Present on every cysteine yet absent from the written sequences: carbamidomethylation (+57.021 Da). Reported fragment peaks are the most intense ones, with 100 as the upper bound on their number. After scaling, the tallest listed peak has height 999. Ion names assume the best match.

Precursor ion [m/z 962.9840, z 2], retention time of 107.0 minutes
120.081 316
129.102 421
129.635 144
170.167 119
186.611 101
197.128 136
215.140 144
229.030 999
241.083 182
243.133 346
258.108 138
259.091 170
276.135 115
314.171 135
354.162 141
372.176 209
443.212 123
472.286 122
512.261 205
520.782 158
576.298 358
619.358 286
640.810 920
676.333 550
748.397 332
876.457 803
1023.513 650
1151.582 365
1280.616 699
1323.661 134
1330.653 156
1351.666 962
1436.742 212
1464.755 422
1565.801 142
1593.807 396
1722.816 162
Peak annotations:
b4 472.286
b5 +F 619.358
b6 +E 748.397
b7 +Q 876.457
b8 +F 1023.513
b8++ 512.261
b9 +Q 1151.582
b9++ 576.298
b10 +E 1280.616
b10++ 640.810
b11 +A 1351.666
b11++ 676.333
b12 +L 1464.755
b13 +E 1593.807
b14 +E 1722.816
y3-H2O 314.171
y4-H2O 443.212
a11 1323.661
a12 1436.742
a13 1565.801
internal-TI-H2O 197.128
internal-TI 215.140
internal-EE-H2O 241.083
internal-LE 243.133
internal-EQ 258.108
internal-EE 259.091
internal-QF 276.135
internal-LEE 372.176
immonium F 120.081
Peptide matches:
- RTITFEQFQEALEELA [near certain]
PTMs: none
Monoisotopic mass: 1923.9578 Da
Precursor error: -2.3 ppm
Share of listed intensity explained: 81%
Bonds covered: 11 of 15
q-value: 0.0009
Source protein: Tubulin polymerization-promoting protein (TPPP, O94811)
Location: 109-124
Measured neutral mass: 1923.953 Da
Specificity: one end was not made by the enzyme
Order not fixed by the main ion series: R1-T4, L15-A16

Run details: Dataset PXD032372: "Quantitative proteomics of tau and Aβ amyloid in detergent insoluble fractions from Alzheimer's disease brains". Taxonomy: Homo sapiens. Sample details: material: frontal cortex; clinical group: Alzheimer's disease. The enzyme used for digestion was Lys-N. The mass spectrometer used was Orbitrap Eclipse, with HCD as the fragmentation method.